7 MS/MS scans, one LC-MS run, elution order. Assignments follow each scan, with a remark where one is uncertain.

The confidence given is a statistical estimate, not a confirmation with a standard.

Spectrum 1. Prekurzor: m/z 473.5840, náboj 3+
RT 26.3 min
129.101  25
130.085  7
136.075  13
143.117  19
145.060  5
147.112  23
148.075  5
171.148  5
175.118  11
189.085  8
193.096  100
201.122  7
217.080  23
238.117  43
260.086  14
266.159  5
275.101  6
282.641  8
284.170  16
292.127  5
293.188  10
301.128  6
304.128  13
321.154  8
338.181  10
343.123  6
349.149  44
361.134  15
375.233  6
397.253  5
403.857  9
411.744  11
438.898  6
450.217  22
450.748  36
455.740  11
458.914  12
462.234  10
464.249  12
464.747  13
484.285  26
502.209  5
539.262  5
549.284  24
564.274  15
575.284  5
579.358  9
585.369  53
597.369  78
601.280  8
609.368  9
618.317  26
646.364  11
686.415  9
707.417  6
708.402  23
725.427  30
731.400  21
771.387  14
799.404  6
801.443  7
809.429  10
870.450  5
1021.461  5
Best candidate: [Carbamidomethyl]-LVKEDEVVSSEK (very low, 35%)
Interpreted peaks:
129.101  25 y1-H2O
130.085  7 y1-NH3
136.075  13 n/a
143.117  19 a1
145.060  5 n/a
147.112  23 y1
148.075  5 n/a
171.148  5 n/a
175.118  11 n/a
189.085  8 n/a
193.096  100 n/a
201.122  7 n/a
217.080  23 n/a
238.117  43 n/a
260.086  14 n/a
266.159  5 n/a
275.101  6 n/a
282.641  8 n/a
284.170  16 n/a
292.127  5 n/a
293.188  10 n/a
301.128  6 n/a
304.128  13 n/a
321.154  8 n/a
338.181  10 n/a
343.123  6 n/a
349.149  44 n/a
361.134  15 n/a
375.233  6 n/a
397.253  5 n/a
403.857  9 n/a
411.744  11 n/a
438.898  6 n/a
450.217  22 y4
450.748  36 n/a
455.740  11 n/a
458.914  12 n/a
462.234  10 n/a
464.249  12 n/a
464.747  13 n/a
484.285  26 n/a
502.209  5 n/a
539.262  5 n/a
549.284  24 y5
564.274  15 n/a
575.284  5 y10++
579.358  9 n/a
585.369  53 n/a
597.369  78 n/a
601.280  8 n/a
609.368  9 n/a
618.317  26 n/a
646.364  11 n/a
686.415  9 n/a
707.417  6 n/a
708.402  23 n/a
725.427  30 n/a
731.400  21 n/a
771.387  14 b6
799.404  6 n/a
801.443  7 n/a
809.429  10 n/a
870.450  5 b7
1021.461  5 y9

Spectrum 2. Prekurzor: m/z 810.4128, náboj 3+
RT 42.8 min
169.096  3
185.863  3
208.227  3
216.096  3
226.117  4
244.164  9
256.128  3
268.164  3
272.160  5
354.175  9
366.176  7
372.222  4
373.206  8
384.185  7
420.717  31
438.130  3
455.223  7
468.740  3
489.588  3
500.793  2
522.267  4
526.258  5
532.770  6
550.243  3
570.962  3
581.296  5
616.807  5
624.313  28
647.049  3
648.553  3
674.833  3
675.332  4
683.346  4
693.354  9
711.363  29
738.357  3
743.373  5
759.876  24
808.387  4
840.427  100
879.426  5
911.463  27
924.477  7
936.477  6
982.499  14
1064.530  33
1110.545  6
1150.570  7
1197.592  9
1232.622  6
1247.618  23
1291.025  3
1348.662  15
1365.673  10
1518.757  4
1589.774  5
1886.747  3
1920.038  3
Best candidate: [Carbamidomethyl]-LPSPTSAPQQPASQAAPPTQGQGR (very low, 30%)
Interpreted peaks:
169.096  3 int AP
185.863  3 n/a
208.227  3 n/a
216.096  3 int SQ
226.117  4 int PQ
244.164  9 n/a
256.128  3 int SAP
268.164  3 b2
272.160  5 n/a
354.175  9 int PQQ
366.176  7 n/a
372.222  4 n/a
373.206  8 n/a
384.185  7 int SAPQ
420.717  31 y8++
438.130  3 n/a
455.223  7 int PASQA
468.740  3 n/a
489.588  3 n/a
500.793  2 n/a
522.267  4 int PQQPA
526.258  5 int PASQAA
532.770  6 n/a
550.243  3 n/a
570.962  3 n/a
581.296  5 n/a
616.807  5 n/a
624.313  28 n/a
647.049  3 n/a
648.553  3 n/a
674.833  3 y14-NH3++
675.332  4 y14-NH3++ isotope
683.346  4 y14++
693.354  9 b7-H2O
711.363  29 b7
738.357  3 y15-H2O++
743.373  5 y7
759.876  24 n/a
808.387  4 n/a
840.427  100 y8
879.426  5 n/a
911.463  27 y9
924.477  7 n/a
936.477  6 b9
982.499  14 y10
1064.530  33 b10
1110.545  6 y11
1150.570  7 n/a
1197.592  9 y12
1232.622  6 b12
1247.618  23 n/a
1291.025  3 n/a
1348.662  15 y14-NH3
1365.673  10 y14
1518.757  4 b15
1589.774  5 b16
1886.747  3 n/a
1920.038  3 n/a

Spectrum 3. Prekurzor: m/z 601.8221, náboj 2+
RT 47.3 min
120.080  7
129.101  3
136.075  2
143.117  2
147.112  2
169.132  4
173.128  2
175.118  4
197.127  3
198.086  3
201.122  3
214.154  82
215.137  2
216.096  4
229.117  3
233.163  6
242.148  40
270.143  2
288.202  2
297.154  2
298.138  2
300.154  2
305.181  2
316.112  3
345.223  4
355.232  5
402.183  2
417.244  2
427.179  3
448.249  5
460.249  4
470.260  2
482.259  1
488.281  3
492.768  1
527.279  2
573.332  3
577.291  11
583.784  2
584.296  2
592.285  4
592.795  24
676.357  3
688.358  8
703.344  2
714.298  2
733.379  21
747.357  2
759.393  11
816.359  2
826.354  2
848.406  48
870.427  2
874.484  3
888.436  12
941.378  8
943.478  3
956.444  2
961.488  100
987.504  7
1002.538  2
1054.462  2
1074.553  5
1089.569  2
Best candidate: [Carbamidomethyl]-AIIDGVESVSR (moderate, 65%)
Interpreted peaks:
120.080  7 n/a
129.101  3 n/a
136.075  2 n/a
143.117  2 n/a
147.112  2 n/a
169.132  4 n/a
173.128  2 n/a
175.118  4 y1
197.127  3 n/a
198.086  3 n/a
201.122  3 int ID-CO
214.154  82 a2
215.137  2 n/a
216.096  4 n/a
229.117  3 int ID
233.163  6 n/a
242.148  40 b2
270.143  2 n/a
288.202  2 n/a
297.154  2 n/a
298.138  2 n/a
300.154  2 n/a
305.181  2 n/a
316.112  3 n/a
345.223  4 n/a
355.232  5 b3
402.183  2 n/a
417.244  2 n/a
427.179  3 n/a
448.249  5 y4
460.249  4 n/a
470.260  2 b4
482.259  1 n/a
488.281  3 n/a
492.768  1 n/a
527.279  2 b5
573.332  3 n/a
577.291  11 y5
583.784  2 n/a
584.296  2 n/a
592.285  4 n/a
592.795  24 n/a
676.357  3 y6
688.358  8 n/a
703.344  2 n/a
714.298  2 n/a
733.379  21 y7
747.357  2 n/a
759.393  11 n/a
816.359  2 n/a
826.354  2 n/a
848.406  48 y8
870.427  2 n/a
874.484  3 n/a
888.436  12 n/a
941.378  8 n/a
943.478  3 y9-H2O
956.444  2 n/a
961.488  100 y9
987.504  7 n/a
1002.538  2 n/a
1054.462  2 n/a
1074.553  5 n/a
1089.569  2 n/a

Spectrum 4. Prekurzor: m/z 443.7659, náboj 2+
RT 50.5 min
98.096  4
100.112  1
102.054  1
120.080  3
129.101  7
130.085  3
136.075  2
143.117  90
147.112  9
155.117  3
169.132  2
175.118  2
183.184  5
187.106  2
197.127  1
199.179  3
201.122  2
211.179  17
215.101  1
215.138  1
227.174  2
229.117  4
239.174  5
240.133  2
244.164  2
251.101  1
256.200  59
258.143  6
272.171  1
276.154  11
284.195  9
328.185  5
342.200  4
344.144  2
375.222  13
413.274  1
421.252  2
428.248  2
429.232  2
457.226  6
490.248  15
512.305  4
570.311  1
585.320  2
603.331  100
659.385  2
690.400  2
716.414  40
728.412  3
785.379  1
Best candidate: [Carbamidomethyl]-LILDVEK (high, 85%)
PTMs: carbamidomethylation on the N-terminus
Cleavages seen: 6 of 6
Source protein: Synaptic vesicle membrane protein VAT-1 homolog-like (VAT1L, Q9HCJ6)
Residues: 376-382
Interpreted peaks:
98.096  4 n/a
100.112  1 n/a
102.054  1 immonium E
120.080  3 n/a
129.101  7 y1-H2O
130.085  3 y1-NH3
136.075  2 n/a
143.117  90 a1
147.112  9 y1
155.117  3 n/a
169.132  2 n/a
175.118  2 n/a
183.184  5 n/a
187.106  2 int DV-CO
197.127  1 n/a
199.179  3 int IL-CO
201.122  2 int LD-CO
211.179  17 n/a
215.101  1 int DV
215.138  1 n/a
227.174  2 int IL
229.117  4 int LD
239.174  5 n/a
240.133  2 n/a
244.164  2 n/a
251.101  1 n/a
256.200  59 a2
258.143  6 y2-H2O
272.171  1 n/a
276.154  11 y2
284.195  9 b2
328.185  5 int LDV
342.200  4 int ILD
344.144  2 int DVE
375.222  13 y3
413.274  1 n/a
421.252  2 n/a
428.248  2 n/a
429.232  2 n/a
457.226  6 int LDVE
490.248  15 y4
512.305  4 b4
570.311  1 n/a
585.320  2 y5-H2O
603.331  100 y5
659.385  2 n/a
690.400  2 n/a
716.414  40 y6
728.412  3 n/a
785.379  1 n/a

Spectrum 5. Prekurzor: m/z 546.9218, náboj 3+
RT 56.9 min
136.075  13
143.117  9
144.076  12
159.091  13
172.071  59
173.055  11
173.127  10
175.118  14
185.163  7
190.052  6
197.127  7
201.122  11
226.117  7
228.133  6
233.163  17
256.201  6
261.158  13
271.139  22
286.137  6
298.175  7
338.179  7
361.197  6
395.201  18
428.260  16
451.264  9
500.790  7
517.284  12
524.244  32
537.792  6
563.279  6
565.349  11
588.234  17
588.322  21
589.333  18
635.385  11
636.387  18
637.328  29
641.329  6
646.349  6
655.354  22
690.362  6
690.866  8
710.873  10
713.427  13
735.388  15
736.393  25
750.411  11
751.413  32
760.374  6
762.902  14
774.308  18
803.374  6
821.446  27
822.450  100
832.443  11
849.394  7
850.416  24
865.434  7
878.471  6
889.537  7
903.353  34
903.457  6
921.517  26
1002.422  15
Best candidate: [Carbamidomethyl]-RDDGSWEVIEGYR (low, 55%) or RD[Carbamidomethyl]DGSWEVIEGYR (very low, 5%) or RDD[Carbamidomethyl]GSWEVIEGYR (very low, 5%)
The peaks do not settle the modification site.
Interpreted peaks (first sequence):
136.075  13 immonium Y
143.117  9 n/a
144.076  12 n/a
159.091  13 immonium W
172.071  59 n/a
173.055  11 n/a
173.127  10 n/a
175.118  14 y1
185.163  7 n/a
190.052  6 n/a
197.127  7 n/a
201.122  11 n/a
226.117  7 n/a
228.133  6 n/a
233.163  17 n/a
256.201  6 n/a
261.158  13 n/a
271.139  22 n/a
286.137  6 n/a
298.175  7 n/a
338.179  7 y2
361.197  6 n/a
395.201  18 y3
428.260  16 n/a
451.264  9 n/a
500.790  7 n/a
517.284  12 n/a
524.244  32 y4
537.792  6 n/a
563.279  6 n/a
565.349  11 n/a
588.234  17 b5
588.322  21 n/a
589.333  18 n/a
635.385  11 n/a
636.387  18 n/a
637.328  29 y5
641.329  6 n/a
646.349  6 n/a
655.354  22 n/a
690.362  6 n/a
690.866  8 n/a
710.873  10 n/a
713.427  13 n/a
735.388  15 n/a
736.393  25 y6
750.411  11 n/a
751.413  32 n/a
760.374  6 n/a
762.902  14 n/a
774.308  18 b6
803.374  6 n/a
821.446  27 n/a
822.450  100 n/a
832.443  11 n/a
849.394  7 n/a
850.416  24 n/a
865.434  7 y7
878.471  6 n/a
889.537  7 n/a
903.353  34 b7
903.457  6 n/a
921.517  26 n/a
1002.422  15 b8

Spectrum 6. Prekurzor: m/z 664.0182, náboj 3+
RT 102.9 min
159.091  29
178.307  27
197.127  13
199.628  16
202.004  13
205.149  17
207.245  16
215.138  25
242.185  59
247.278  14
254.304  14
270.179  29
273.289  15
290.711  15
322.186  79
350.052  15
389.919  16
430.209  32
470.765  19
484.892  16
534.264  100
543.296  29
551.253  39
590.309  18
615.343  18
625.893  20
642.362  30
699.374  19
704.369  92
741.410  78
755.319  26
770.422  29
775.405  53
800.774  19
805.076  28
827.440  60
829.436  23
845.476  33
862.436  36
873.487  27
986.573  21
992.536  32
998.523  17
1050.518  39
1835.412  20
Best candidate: [Carbamidomethyl]-VIC[Carbamidomethyl]LVGAGISTSAGIPDFR (moderate, 70%)
Interpreted peaks:
159.091  29 n/a
178.307  27 n/a
197.127  13 n/a
199.628  16 n/a
202.004  13 n/a
205.149  17 n/a
207.245  16 n/a
215.138  25 n/a
242.185  59 a2
247.278  14 n/a
254.304  14 n/a
270.179  29 b2
273.289  15 n/a
290.711  15 n/a
322.186  79 y2
350.052  15 n/a
389.919  16 n/a
430.209  32 b3
470.765  19 n/a
484.892  16 n/a
534.264  100 y4
543.296  29 b4
551.253  39 n/a
590.309  18 n/a
615.343  18 n/a
625.893  20 n/a
642.362  30 b5
699.374  19 b6
704.369  92 y6
741.410  78 n/a
755.319  26 n/a
770.422  29 b7
775.405  53 y7
800.774  19 n/a
805.076  28 n/a
827.440  60 b8
829.436  23 n/a
845.476  33 n/a
862.436  36 y8
873.487  27 n/a
986.573  21 n/a
992.536  32 n/a
998.523  17 n/a
1050.518  39 y10
1835.412  20 n/a

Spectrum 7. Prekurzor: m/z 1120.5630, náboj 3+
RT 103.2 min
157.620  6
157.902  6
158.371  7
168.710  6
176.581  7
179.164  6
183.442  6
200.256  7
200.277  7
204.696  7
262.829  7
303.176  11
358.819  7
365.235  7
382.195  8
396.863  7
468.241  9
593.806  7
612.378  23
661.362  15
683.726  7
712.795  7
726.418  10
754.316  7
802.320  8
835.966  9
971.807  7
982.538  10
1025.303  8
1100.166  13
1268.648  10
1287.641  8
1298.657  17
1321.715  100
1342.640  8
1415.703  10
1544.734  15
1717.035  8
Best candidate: [Carbamidomethyl]-KLDLDNSGSLSVEEFM[Oxidation]SLPELQQNPLVQR (very low, 20%) or K[Carbamidomethyl]LDLDNSGSLSVEEFM[Oxidation]SLPELQQNPLVQR (very low, 5%)
The peaks do not settle the modification site.
Interpreted peaks (first sequence):
157.620  6 n/a
157.902  6 n/a
158.371  7 n/a
168.710  6 n/a
176.581  7 n/a
179.164  6 n/a
183.442  6 n/a
200.256  7 n/a
200.277  7 n/a
204.696  7 n/a
262.829  7 n/a
303.176  11 y2
358.819  7 n/a
365.235  7 n/a
382.195  8 n/a
396.863  7 n/a
468.241  9 int PELQ
593.806  7 n/a
612.378  23 y5
661.362  15 y11++
683.726  7 n/a
712.795  7 n/a
726.418  10 y6
754.316  7 n/a
802.320  8 n/a
835.966  9 n/a
971.807  7 n/a
982.538  10 y8
1025.303  8 n/a
1100.166  13 n/a
1268.648  10 b12-H2O
1287.641  8 n/a
1298.657  17 n/a
1321.715  100 y11
1342.640  8 n/a
1415.703  10 b13
1544.734  15 b14
1717.035  8 n/a

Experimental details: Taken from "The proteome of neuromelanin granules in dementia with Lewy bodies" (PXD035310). The sample was obtained from Homo sapiens. Exploratory study of the proteome of neuromelanin granules and the surrounding substantia nigra tissue, isolated by laser microdissection from post-mortem brains of dementia with Lewy bodies cases and healthy controls. Global label-free data-dependent proteomics was validated by targeted parallel reaction monitoring. The proteins were cleaved with trypsin. Which instrument and fragmentation? Orbitrap Fusion Lumos and HCD.